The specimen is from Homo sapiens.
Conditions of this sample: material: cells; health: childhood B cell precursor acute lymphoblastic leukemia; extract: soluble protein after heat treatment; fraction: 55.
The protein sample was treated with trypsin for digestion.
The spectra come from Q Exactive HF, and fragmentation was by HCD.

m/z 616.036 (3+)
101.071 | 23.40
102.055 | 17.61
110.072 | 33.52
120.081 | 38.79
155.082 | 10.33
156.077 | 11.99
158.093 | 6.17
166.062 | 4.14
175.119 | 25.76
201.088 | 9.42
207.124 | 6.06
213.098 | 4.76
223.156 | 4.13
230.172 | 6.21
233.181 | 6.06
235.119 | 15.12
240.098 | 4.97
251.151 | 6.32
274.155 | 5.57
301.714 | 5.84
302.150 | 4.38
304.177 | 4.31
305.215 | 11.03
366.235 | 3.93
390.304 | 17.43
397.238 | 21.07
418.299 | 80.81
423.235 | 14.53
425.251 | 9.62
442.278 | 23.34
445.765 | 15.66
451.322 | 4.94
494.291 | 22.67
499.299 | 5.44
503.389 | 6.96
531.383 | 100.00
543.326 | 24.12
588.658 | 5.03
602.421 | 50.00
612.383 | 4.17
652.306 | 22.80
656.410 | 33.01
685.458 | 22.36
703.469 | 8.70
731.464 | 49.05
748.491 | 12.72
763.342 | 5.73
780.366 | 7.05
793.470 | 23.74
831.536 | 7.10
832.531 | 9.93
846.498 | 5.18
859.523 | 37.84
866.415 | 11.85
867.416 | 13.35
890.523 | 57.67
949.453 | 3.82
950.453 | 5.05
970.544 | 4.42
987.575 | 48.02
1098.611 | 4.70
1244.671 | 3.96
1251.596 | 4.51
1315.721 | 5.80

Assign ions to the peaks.
175.119 y_1+ | 442.278 y_4+ | 543.326 y_5+ | 656.410 y_6+ | 793.470 y_7+ | 397.238 y_7++ | 890.523 y_8+ | 445.765 y_8++ | 987.575 y_9+ | 494.291 y_9++ | 1244.671 y_11+ | 1315.721 y_12+ | 418.299 b_1+ | 531.383 b_2+ | 602.421 b_3+ | 731.464 b_4+ | 859.523 b_5+ | 158.093 y_1-NH3+ | 425.251 y_4-NH3+ | 970.544 y_9-NH3+ | 1098.611 y_10-NH3+ | 390.304 a_1+ | 503.389 a_2+ | 703.469 a_4+ | 155.082 internal PG | 201.088 internal AE | 207.124 internal PH-CO | 223.156 internal HL-CO | 235.119 internal PH | 251.151 internal HL | 101.071 immonium Q | 102.055 immonium E | 110.072 immonium H | 305.215 cleaved tag

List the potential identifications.
(tmtpro)-LIAEQPPHLTPGIR
Confidence in the match: high

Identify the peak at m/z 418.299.
What appears at m/z 418.299 is b_1+, namely the first residue (L), charge 1+.